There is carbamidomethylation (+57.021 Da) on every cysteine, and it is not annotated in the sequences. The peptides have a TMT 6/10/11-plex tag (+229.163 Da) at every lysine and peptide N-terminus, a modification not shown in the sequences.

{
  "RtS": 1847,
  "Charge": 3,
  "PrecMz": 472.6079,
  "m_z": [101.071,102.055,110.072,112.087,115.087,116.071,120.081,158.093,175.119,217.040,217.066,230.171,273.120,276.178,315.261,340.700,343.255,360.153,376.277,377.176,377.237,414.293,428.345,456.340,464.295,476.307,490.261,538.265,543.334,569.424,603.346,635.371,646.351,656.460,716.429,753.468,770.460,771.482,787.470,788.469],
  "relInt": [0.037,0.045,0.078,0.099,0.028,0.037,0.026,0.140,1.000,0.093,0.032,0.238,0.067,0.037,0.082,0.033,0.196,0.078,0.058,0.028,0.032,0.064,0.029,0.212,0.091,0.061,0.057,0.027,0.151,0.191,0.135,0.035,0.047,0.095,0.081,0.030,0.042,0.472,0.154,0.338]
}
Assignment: LAEVQTQELR
Estimated confidence: almost certain
Elemental formula: C58[13C]4H107N16[15N]O20; Theoretical neutral mass: 1414.7983 Da; Mass error: +2.5 ppm; Bond coverage: 5 of 9; Observed mass: 1414.802 Da; Residues the ladder does not order: V4-Q5, T6-L9
Assignments: {"y1 +R": 175.119, "y5": 646.351, "b1 +L": 343.255, "b2 +A": 414.293, "b3 +E": 543.334, "b5 +VQ": 770.460, "y1-NH3": 158.093, "a1": 315.261, "imm. Q": 101.071, "imm. E": 102.055, "imm. R-NH3": 112.087, "intact tag": 230.171}

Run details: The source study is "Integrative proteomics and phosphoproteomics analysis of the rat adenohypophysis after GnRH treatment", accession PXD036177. Species: Rattus norvegicus. Recorded for this sample: material: adenohypophysis; multiplexed conditions: negative control and GnRH (gonadorelin) treated. The digest was prepared with trypsin. Spectra were recorded on Q Exactive HF using HCD fragmentation.